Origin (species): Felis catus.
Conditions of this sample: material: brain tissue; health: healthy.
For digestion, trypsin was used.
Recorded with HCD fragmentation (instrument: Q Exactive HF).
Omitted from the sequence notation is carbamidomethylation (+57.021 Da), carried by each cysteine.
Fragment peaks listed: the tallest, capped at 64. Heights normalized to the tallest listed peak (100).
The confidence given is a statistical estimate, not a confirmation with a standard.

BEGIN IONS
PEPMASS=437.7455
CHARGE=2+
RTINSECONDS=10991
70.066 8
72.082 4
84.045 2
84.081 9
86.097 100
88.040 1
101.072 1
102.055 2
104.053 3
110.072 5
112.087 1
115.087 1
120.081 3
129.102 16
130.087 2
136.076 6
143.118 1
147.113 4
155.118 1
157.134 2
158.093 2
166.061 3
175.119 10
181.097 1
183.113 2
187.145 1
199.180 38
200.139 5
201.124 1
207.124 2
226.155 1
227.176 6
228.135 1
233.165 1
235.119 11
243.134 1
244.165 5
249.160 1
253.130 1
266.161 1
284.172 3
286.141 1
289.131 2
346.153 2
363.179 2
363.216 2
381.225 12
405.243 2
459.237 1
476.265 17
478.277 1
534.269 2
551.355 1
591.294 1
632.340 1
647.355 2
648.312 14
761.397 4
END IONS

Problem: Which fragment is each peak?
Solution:
175.119  y1
363.179  y3
476.265  y4
591.294  y5
648.312  y6
761.397  y7
227.176  b2
158.093  y1-NH3
289.131  y2-NH3
346.153  y3-NH3
459.237  y4-NH3
199.180  a2
286.141  LGD internal
86.097  immonium L/I
88.040  immonium D
104.053  immonium M
112.087  immonium R-NH3

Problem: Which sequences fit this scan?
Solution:
  LLGDLGMR, confident, 99%

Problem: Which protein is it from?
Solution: Ig-like domain-containing protein (MAG, A0ABI7YTL6), residues 91 to 98.

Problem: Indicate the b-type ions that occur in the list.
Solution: b2.

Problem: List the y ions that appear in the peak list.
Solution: y1, y3, y4, y5, y6 and y7.

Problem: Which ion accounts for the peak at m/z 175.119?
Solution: Ion: y1. m/z: 175.119. Corresponds to the last residue (R), charge 1+.